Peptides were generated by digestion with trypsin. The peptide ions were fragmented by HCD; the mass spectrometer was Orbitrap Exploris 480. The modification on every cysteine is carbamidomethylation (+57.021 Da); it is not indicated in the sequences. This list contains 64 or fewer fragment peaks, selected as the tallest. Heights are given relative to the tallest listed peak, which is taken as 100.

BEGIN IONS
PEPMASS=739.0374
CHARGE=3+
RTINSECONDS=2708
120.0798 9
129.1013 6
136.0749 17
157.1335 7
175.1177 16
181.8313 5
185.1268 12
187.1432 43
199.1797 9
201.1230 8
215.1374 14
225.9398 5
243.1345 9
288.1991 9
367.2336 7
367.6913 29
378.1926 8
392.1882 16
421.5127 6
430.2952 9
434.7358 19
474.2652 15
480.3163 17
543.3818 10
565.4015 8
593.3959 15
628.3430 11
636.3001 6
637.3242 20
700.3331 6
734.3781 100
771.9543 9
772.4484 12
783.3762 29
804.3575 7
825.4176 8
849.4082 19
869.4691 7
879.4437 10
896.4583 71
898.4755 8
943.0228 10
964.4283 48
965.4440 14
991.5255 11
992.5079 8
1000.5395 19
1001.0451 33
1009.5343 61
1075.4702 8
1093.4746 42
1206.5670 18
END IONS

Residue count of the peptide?
The peptide has 19 residues.

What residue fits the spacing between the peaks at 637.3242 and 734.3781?
The two peaks differ by 97.0539; this matches proline (P), residue mass 97.0528.

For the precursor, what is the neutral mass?
It comes to 2214.090 Da, via (m/z − 1.00728) × 3.

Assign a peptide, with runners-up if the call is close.
LAAEHNFLIIEDDPYGELR (0.99)

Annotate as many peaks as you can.
120.0798,imm. F
136.0749,imm. Y
157.1335,a2
175.1177,y1
185.1268,b2
288.1991,y2
367.6913,y6 2+
392.1882,b7 2+
474.2652,y4
636.3001,b6
637.3242,y5
734.3781,y6
783.3762,b7
849.4082,y7
879.4437,b8-NH3
896.4583,b8
964.4283,y8
991.5255,b9-H2O
992.5079,b9-NH3
1009.5343,b9
1075.4702,y9-H2O
1093.4746,y9
1206.5670,y10

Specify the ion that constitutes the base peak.
m/z 734.3781 is y6: the last 6 residues (PYGELR), charge 1+.